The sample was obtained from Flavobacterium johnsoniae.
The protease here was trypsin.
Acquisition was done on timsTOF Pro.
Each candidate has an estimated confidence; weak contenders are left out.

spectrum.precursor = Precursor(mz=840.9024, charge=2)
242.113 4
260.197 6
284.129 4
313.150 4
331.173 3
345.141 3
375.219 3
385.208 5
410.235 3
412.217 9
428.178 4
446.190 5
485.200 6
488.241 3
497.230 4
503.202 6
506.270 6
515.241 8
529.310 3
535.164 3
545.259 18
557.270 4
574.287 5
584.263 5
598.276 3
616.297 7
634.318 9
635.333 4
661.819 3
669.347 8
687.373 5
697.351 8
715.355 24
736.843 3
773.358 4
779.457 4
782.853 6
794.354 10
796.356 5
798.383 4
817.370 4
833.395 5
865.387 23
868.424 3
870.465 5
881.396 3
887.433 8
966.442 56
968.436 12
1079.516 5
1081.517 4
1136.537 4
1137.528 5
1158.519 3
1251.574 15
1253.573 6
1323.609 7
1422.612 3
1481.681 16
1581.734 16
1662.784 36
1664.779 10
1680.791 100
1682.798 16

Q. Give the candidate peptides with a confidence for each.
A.
- VTGTADGITAC[Carbamidomethyl]QMDIK 99%

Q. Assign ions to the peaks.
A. 260.197 [y(2) +IK], 375.219 [y(3) +D], 506.270 [y(4) +M], 634.318 [y(5) +Q], 794.354 [y(6) +C[Carbamidomethyl]], 865.387 [y(7) +A], 966.442 [y(8) +T], 1079.516 [y(9) +I], 1136.537 [y(10) +G], 1251.574 [y(11) +D], 661.819 [y(12)(2+) +A], 1581.734 [y(15) +TGT], 545.259 [b(6)], 715.355 [b(8) +GI], 887.433 [b(10) +TA], 782.853 [y(15)-17(2+)], 412.217 [b(5)-18], 584.263 [b(7)-18], 697.351 [b(8)-18], 1158.519 [b(12)-17], 1680.791 [parent], 345.141 [internal GTAD], 535.164 [internal C[Carbamidomethyl]QMD]

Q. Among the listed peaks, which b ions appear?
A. b6, b8 and b10.